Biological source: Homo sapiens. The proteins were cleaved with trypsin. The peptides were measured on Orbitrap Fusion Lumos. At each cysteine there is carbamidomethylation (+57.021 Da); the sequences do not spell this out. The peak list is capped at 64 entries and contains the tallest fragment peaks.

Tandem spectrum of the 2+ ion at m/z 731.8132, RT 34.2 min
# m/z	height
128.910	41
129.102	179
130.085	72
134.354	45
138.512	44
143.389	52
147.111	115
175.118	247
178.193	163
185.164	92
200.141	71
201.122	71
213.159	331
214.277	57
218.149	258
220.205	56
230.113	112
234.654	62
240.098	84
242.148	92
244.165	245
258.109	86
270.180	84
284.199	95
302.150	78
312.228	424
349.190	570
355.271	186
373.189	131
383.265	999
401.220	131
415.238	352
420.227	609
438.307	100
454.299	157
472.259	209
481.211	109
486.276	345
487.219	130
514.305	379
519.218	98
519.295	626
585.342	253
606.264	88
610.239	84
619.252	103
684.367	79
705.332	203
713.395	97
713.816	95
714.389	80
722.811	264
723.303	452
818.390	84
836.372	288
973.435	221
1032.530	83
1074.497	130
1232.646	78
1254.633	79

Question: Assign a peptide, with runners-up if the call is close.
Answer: QEMTHMVNAMDR
Match probability: 99%
Other possibilities: none found

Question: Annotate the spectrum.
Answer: 723.303 -> precursor-NH3^2+; 836.372 -> y(7); 722.811 -> precursor-H2O^2+; 175.118 -> y(1); 973.435 -> y(8); 705.332 -> y(6); 487.219 -> y(8)^2+; 230.113 -> a(2); 606.264 -> y(5); 258.109 -> b(2); 240.098 -> b(2)-H2O

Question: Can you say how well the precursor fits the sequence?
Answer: We calculate m/z 731.8154, so the error is -3.0 ppm.

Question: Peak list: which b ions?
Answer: b2.

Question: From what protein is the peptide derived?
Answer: Receptor-type tyrosine-protein phosphatase kappa (PTPRK, Q15262), residues 792 to 803.

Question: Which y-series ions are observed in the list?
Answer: y1, y5, y6, y7 and y8.